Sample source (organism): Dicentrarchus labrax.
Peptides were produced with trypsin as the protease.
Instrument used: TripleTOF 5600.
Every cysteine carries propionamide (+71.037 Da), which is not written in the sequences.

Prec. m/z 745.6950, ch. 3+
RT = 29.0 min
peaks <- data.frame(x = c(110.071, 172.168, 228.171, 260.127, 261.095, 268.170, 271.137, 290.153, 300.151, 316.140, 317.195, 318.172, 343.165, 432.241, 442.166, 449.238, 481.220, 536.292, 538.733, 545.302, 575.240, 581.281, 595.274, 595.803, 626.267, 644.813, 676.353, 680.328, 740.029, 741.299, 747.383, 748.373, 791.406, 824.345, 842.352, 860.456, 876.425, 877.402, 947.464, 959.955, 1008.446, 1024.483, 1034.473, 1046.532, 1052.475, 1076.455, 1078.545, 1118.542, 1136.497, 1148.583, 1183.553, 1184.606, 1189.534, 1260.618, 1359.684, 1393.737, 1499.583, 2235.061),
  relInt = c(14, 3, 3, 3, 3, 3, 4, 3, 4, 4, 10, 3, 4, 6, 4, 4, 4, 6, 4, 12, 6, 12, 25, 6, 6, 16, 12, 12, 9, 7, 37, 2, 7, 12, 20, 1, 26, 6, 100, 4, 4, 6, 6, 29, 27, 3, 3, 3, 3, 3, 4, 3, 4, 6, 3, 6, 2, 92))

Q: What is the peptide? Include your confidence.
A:
* LDNCHSTPLHVAEAMLDAAR	99%

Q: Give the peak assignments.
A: imm. H at 110.071 | y3 at 317.195 | b3 at 343.165 | y5 at 545.302 | b10++ at 595.274 | b11++ at 644.813 | y6 at 676.353 | b12++ at 680.328 | parent-NH3+++ at 740.029 | b6 at 741.299 | y7 at 747.383 | y15++ at 791.406 | b7-H2O at 824.345 | b7 at 842.352 | y8 at 876.425 | y9 at 947.464 | b17++ at 959.955 | b9-H2O at 1034.473 | y10 at 1046.532 | b9 at 1052.475 | b10 at 1189.534 | y13 at 1393.737 | parent at 2235.061

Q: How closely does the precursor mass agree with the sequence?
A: The calculated m/z equals 745.6930; accordingly, the error equals +2.7 ppm.

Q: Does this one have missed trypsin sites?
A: No.

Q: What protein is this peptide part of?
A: Glycogen debranching enzyme (agla, A0A8C4D837), residues 529 to 548.

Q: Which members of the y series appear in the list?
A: y3, y5, y6, y7, y8, y9, y10, y13 and y15.